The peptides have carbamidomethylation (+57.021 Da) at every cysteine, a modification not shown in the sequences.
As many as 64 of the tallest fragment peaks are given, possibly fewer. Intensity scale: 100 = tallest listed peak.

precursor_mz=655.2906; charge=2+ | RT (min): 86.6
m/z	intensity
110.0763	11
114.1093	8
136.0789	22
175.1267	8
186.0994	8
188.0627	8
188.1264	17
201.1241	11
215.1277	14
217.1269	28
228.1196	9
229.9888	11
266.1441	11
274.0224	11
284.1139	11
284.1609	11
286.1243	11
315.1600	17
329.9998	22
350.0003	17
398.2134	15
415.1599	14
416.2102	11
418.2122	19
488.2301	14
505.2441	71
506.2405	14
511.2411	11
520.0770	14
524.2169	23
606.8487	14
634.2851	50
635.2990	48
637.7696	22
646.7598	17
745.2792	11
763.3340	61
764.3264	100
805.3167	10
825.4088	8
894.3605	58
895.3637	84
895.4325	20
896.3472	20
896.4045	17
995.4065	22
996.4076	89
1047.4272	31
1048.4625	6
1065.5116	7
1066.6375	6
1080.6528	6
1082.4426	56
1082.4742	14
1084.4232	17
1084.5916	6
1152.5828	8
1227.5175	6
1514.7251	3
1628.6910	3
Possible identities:
#1 GGLSTMEESGGER - 0.99
Modifications: none | Elemental formula: C50H84N16O23S | Backbone bonds with an ion: 7 of 12 | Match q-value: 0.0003 | Neutral mass: 1308.567 Da
Fragment matches:
110.0763	11	unassigned
114.1093	8	unassigned
136.0789	22	unassigned
175.1267	8	unassigned
186.0994	8	unassigned
188.0627	8	unassigned
188.1264	17	unassigned
201.1241	11	unassigned
215.1277	14	unassigned
217.1269	28	unassigned
228.1196	9	unassigned
229.9888	11	unassigned
266.1441	11	unassigned
274.0224	11	unassigned
284.1139	11	unassigned
284.1609	11	unassigned
286.1243	11	unassigned
315.1600	17	b4
329.9998	22	unassigned
350.0003	17	unassigned
398.2134	15	unassigned
415.1599	14	unassigned
416.2102	11	b5
418.2122	19	y4
488.2301	14	unassigned
505.2441	71	y5
506.2405	14	unassigned
511.2411	11	unassigned
520.0770	14	unassigned
524.2169	23	unassigned
606.8487	14	unassigned
634.2851	50	y6
635.2990	48	unassigned
637.7696	22	unassigned
646.7598	17	unassigned
745.2792	11	unassigned
763.3340	61	y7
764.3264	100	unassigned
805.3167	10	unassigned
825.4088	8	unassigned
894.3605	58	y8
895.3637	84	unassigned
895.4325	20	unassigned
896.3472	20	unassigned
896.4045	17	unassigned
995.4065	22	y9
996.4076	89	unassigned
1047.4272	31	unassigned
1048.4625	6	unassigned
1065.5116	7	unassigned
1066.6375	6	unassigned
1080.6528	6	unassigned
1082.4426	56	y10
1082.4742	14	unassigned
1084.4232	17	unassigned
1084.5916	6	unassigned
1152.5828	8	unassigned
1227.5175	6	unassigned
1514.7251	3	unassigned
1628.6910	3	unassigned

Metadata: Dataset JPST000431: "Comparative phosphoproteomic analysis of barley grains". The sample: organism: Hordeum vulgare; material: seed embryo; extract: phosphopeptide enrichment (HAMMOC). The proteins underwent trypsin digestion. Source instrument: TripleTOF 5600.